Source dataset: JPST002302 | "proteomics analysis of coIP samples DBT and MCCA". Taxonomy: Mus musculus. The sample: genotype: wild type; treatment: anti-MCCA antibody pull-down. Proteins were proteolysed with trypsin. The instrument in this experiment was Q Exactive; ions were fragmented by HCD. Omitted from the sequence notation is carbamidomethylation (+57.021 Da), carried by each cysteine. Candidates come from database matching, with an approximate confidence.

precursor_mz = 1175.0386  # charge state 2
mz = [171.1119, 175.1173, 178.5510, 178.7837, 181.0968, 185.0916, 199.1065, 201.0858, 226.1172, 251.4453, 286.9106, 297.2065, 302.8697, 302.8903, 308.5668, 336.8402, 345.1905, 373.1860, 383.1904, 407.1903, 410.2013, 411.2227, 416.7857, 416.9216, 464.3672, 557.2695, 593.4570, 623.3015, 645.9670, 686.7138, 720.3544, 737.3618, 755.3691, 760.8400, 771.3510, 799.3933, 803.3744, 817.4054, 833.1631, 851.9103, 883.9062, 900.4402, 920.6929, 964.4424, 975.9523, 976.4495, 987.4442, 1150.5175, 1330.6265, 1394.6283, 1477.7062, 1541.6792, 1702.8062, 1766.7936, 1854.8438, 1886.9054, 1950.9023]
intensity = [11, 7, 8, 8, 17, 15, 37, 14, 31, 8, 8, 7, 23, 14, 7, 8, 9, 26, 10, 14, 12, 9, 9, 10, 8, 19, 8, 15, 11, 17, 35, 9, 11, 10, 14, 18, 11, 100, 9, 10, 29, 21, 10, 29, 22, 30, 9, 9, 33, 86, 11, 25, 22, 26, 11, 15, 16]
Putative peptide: AEPTPSPQFPFADM(ox)PPPDTYK (secure)
Mods: oxidation on M14; Calculated monoisotopic mass: 2348.0671 Da; Precursor mass error: -1.9 ppm; Bonds covered: 11 of 20; Organism: Mus musculus; Measured neutral mass: 2348.063 Da
Ions assigned: y7 = 817.4054, y12 = 1394.6283, PT internal = 199.1065, y6 = 720.3544, y12-CH4SO = 1330.6265, PQ internal = 226.1172, y17++ iso1 = 976.4495, y15++ = 883.9062, y8 = 964.4424, y15 = 1766.7936, PQF internal = 373.1860, y13 = 1541.6792, y17++ = 975.9523, y15-CH4SO = 1702.8062, y8-CH4SO = 900.4402, PSPQF internal = 557.2695, y7-H2O = 799.3933, PT-H2O internal = 181.0968, y17 = 1950.9023, PS internal = 185.0916, y5 = 623.3015, b2 = 201.0858, PPPD internal = 407.1903, y13++ = 771.3510, PSPQ internal = 410.2013, PT-CO internal = 171.1119, PTPS internal = 383.1904, y15-CH4SO++ = 851.9103, y10 = 1150.5175, y3 = 411.2227